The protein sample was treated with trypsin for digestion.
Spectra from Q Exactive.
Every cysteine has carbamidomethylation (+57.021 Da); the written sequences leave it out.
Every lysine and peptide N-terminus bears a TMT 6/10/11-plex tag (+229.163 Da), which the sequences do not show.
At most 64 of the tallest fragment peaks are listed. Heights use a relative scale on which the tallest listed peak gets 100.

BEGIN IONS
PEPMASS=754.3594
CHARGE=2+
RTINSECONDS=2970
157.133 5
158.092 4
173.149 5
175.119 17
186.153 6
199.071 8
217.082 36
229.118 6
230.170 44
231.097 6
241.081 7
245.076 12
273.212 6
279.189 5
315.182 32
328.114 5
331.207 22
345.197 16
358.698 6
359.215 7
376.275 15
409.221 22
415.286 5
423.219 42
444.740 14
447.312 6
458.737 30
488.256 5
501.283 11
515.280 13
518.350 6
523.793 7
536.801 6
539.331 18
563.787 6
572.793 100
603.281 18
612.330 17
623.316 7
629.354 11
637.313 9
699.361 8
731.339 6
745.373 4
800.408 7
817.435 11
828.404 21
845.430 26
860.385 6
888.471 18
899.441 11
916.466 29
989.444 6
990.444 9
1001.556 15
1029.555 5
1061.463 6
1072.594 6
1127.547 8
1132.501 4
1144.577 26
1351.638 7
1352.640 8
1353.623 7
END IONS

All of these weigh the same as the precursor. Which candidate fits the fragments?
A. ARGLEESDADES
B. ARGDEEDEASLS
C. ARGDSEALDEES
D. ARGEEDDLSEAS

Option C: ARGDSEALDEES. b and y ion matches: 1 for A, 1 for B, 10 for C and 0 for D.

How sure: firm
What each peak is:
| m/z | ion |
|---|---|
| 217.082 | y2-H2O |
| 229.118 | int. LD |
| 230.170 | whole tag |
| 245.076 | int. DE |
| 273.212 | a1 |
| 423.219 | b6²⁺ |
| 458.737 | b7²⁺ |
| 515.280 | b8²⁺ |
| 563.787 | b9-H2O²⁺ |
| 572.793 | b9²⁺ |
| 612.330 | b4-NH3 |
| 629.354 | b4 |
| 637.313 | b10²⁺ |
| 699.361 | b5-NH3 |
| 817.435 | a6 |
| 828.404 | b6-NH3 |
| 845.430 | b6 |
| 888.471 | a7 |
| 899.441 | b7-NH3 |
| 916.466 | b7 |
| 1001.556 | a8 |
| 1029.555 | b8 |
| 1127.547 | b9-NH3 |
| 1144.577 | b9 |
Likely interfering peptide: EEDQEEAAK/2 at m/z 753.89, with y1 376.275, y2 447.312, b2 488.256, y3 518.350, b3 603.281, b4 731.339, b5 860.385